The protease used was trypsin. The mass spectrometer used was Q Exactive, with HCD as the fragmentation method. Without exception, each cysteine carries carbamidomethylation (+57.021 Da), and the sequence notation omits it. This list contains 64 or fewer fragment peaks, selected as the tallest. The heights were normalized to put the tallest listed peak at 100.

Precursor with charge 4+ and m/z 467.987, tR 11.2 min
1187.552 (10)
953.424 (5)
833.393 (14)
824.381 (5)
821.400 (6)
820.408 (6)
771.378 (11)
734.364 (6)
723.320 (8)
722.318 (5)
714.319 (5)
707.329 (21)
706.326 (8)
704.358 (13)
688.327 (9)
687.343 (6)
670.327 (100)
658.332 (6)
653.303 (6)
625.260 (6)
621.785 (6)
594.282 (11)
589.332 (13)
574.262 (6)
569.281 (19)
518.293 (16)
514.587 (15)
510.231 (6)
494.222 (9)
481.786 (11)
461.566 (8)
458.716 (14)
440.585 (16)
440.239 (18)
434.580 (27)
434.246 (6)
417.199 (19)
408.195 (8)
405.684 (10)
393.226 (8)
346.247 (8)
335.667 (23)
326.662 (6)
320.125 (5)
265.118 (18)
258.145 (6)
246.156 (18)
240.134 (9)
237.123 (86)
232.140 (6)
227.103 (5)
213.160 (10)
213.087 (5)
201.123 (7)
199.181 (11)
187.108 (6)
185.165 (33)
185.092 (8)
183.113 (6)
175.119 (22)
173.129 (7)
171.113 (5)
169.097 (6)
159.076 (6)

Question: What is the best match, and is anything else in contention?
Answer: IVDPEKPAGEEDAGDAKK
Confidence in the match: firm

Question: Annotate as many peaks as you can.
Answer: 185.17 a2; 213.16 b2; 346.25 y3; 408.20 y8-H2O(2+); 417.20 y8(2+); 510.23 y10(2+); 514.59 y15(3+); 518.29 y5; 589.33 y6; 594.28 y12(2+); 658.33 y13(2+); 704.36 y7; 771.38 y15(2+); 833.39 y8; 1187.55 y12

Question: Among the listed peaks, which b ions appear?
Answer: b2.